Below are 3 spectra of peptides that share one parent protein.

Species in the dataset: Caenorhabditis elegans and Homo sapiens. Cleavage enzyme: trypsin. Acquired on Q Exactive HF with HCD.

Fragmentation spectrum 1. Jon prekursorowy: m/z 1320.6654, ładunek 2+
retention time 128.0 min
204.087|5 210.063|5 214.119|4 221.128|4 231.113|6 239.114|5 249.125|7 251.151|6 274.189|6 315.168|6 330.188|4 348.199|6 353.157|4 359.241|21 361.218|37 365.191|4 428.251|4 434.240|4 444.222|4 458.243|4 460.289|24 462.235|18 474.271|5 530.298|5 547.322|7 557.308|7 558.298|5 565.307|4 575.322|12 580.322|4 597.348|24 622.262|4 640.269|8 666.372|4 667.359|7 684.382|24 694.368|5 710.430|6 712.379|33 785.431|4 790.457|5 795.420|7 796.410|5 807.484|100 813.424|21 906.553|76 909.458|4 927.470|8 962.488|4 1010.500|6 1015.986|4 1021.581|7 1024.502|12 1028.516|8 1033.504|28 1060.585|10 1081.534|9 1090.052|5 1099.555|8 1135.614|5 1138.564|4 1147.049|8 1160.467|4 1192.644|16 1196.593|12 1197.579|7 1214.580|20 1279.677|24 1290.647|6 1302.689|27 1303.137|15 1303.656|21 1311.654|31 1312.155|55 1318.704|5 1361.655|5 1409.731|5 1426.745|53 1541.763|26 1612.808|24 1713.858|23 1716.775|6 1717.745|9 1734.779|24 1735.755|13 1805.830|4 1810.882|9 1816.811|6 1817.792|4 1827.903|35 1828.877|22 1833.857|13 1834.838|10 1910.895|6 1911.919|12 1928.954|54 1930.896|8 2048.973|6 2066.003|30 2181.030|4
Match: FTVNLHTNTADFSGNDVPLHVSVR
Chance of being right: 99%
Labelled peaks: y7+ 807.484; y8+ 906.553; prec-NH3++ 1312.155; y18+ 1928.954; y13+ 1426.745; y3+ 361.218; y17+ 1827.903; b6+ 712.379; prec-H2O++ 1311.654; y19+ 2066.003; y19++ 1033.504; y14+ 1541.763; y4+ 460.289; y5+ 597.348; a6+ 684.382; y12+ 1279.677; y15+ 1612.808; b16+ 1734.779; y16+ 1713.858; b7+ 813.424; b11+ 1214.580; b4+ 462.235; y11+ 1192.644; b17+ 1833.857; b5+ 575.322; y19-H2O++ 1024.502; y22++ 1196.593; y18-NH3+ 1911.919; b10-H2O+ 1081.534; b16-NH3+ 1717.745; y17-NH3+ 1810.882; b9+ 1028.516; b18+ 1930.896; b8+ 927.470; b10+ 1099.555; y9+ 1021.581; b2+ 249.125; b7-H2O+ 795.420; a5+ 547.322; b5-H2O+ 557.308; int(TVN) 315.168; y19-NH3+ 2048.973; y2+ 274.189; b17-NH3+ 1816.811; b16-H2O+ 1716.775; int(LH) 251.151; b2-H2O+ 231.113; y6+ 710.430; b9-H2O+ 1010.500; int(HT) 239.114; y7-NH3+ 790.457; b6-H2O+ 694.368; b5-NH3+ 558.298; y13-NH3+ 1409.731; y20++ 1090.052; b12+ 1361.655; y10+ 1135.614; b20+ 2181.030; int(HTN) 353.157; y21-NH3++ 1138.564; int(NLH) 365.191; b8-H2O+ 909.458; int(VN) 214.119; int(TVNL) 428.251; a4+ 434.240; b4-H2O+ 444.222; a2+ 221.128; y5-NH3+ 580.322; a7+ 785.431

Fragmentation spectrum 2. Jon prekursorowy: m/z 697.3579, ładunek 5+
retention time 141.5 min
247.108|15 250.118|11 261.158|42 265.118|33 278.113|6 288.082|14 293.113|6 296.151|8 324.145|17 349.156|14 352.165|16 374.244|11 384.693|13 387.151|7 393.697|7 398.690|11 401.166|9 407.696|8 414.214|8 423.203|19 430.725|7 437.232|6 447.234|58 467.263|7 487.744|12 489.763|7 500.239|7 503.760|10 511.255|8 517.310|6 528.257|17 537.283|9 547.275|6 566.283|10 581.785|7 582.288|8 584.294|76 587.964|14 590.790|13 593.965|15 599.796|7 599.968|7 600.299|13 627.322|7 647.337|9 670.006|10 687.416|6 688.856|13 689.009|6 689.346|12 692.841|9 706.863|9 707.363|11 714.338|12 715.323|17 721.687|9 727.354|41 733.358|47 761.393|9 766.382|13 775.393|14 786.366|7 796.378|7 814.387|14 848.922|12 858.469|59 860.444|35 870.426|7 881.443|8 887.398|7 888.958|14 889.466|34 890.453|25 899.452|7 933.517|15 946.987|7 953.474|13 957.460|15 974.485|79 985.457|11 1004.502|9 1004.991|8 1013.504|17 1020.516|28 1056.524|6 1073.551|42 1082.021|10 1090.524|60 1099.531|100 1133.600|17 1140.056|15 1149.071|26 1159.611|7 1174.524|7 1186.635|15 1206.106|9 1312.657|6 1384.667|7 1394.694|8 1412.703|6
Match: EYEHRVPLSSITHFTIDGDVLVNYIHWGGK
Chance of being right: 99%
Labelled peaks: b19++ 1099.531; y8+ 974.485; y5+ 584.294; b19-H2O++ 1090.524; y4+ 447.234; b19+++ 733.358; y3+ 261.158; y9+ 1073.551; y7+ 860.444; a2+ 265.118; b20++ 1149.071; y24+++ 890.453; b17++ 1013.504; b5+ 715.323; int(HW) 324.145; int(NYIH) 528.257; b20-H2O++ 1140.056; y10+ 1186.635; y8-NH3+ 957.460; b5-H2O++ 349.156; int(DGD) 288.082; b6+ 814.387; b13++ 775.393; b15+++ M+1 600.299; b20+++ 766.382; b10-H2O++ 590.790; y8++ 487.744; b14++ 848.922; b6-H2O++ 398.690; b12++ M+1 707.363; int(NY-CO) 250.118; b8-H2O++ 503.760; b14+++ 566.283; y9++ 537.283; b17-H2O++ 1004.502; b12++ 706.863; int(IDGD) 401.166; b11-H2O++ 647.337; b17-NH3++ 1004.991; int(HW-CO) 296.151; int(YIH) 414.214; b12-H2O+ 1394.694; b6++ 407.696; b15++ 899.452; b16-H2O++ 946.987; b24-H2O++ 1384.667; b10++ 599.796; b15+++ 599.968; y7++ 430.725; int(DGDV) 387.151; b6-H2O+ 796.378; y9-NH3+ 1056.524; int(NY) 278.113; b2+ 293.113; b9-H2O++ 547.275; int(IHW) 437.232; b12+ 1412.703

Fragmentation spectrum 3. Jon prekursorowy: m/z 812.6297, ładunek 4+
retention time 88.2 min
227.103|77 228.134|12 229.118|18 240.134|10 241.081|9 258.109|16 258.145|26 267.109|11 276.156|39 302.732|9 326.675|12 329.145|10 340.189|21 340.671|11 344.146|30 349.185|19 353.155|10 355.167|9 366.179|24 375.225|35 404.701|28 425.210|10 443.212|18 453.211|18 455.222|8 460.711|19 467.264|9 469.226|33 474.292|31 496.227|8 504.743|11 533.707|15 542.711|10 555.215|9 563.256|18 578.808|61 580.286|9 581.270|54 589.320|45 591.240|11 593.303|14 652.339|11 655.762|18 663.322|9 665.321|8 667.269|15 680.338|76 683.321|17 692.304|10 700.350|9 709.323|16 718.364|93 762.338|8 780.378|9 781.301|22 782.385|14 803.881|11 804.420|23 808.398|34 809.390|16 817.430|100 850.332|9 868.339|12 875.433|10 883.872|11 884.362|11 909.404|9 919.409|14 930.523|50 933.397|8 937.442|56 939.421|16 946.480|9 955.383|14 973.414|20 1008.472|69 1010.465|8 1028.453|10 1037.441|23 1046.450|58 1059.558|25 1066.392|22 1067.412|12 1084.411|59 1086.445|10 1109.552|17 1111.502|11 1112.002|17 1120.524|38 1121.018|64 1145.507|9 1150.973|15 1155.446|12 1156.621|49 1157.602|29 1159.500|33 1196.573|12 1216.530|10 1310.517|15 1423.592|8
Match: VEHSQVQEAPSSEEHNSSEPEIVEDVVEK
Chance of being right: 99%
Labelled peaks: y7+ 817.430; y6+ 718.364; int(EP) 227.103; b6+ 680.338; b9+ 1008.472; y20++ M+1 1121.018; y10++ 578.808; b19++ 1046.450; b8+ 937.442; b5+ 581.270; y8+ 930.523; y10+ 1156.621; y5+ 589.320; y2+ 276.156; y20++ 1120.524; y3+ 375.225; b7+ 808.398; b21++ 1159.500; b8++ 469.226; y4+ 474.292; int(VED) 344.146; b7++ 404.701; y2-H2O+ 258.145; y9+ 1059.558; b3+ 366.179; b19-H2O++ 1037.441; int(PEI) 340.189; b18-NH3++ 973.414; b8-NH3++ 460.711; b2+ 229.118; int(VEDV) 443.212; b4+ 453.211; b5-H2O+ 563.256; y20-NH3++ 1112.002; int(QE) 258.109; b21-NH3++ 1150.973; int(PSSEEH) 667.269; int(QV) 228.134; b6++ 340.671; y20-H2O++ 1111.502; int(EH) 267.109; b9++ 504.743; a6+ 652.339; int(HSQ) 353.155; int(QEA) 329.145; y6-H2O+ 700.350; b6-NH3+ 663.322; b9-NH3++ 496.227

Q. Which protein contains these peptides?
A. 32 kDa GBP (lec-2, Q20684, Caenorhabditis elegans).

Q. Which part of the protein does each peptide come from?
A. VEHSQVQEAPSSEEHNSSEPEIVEDVVEK (913-941), FTVNLHTNTADFSGNDVPLHVSVR (1005-1028), EYEHRVPLSSITHFTIDGDVLVNYIHWGGK (1082-1111).

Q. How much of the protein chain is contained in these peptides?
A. 83/1245 residues (7%).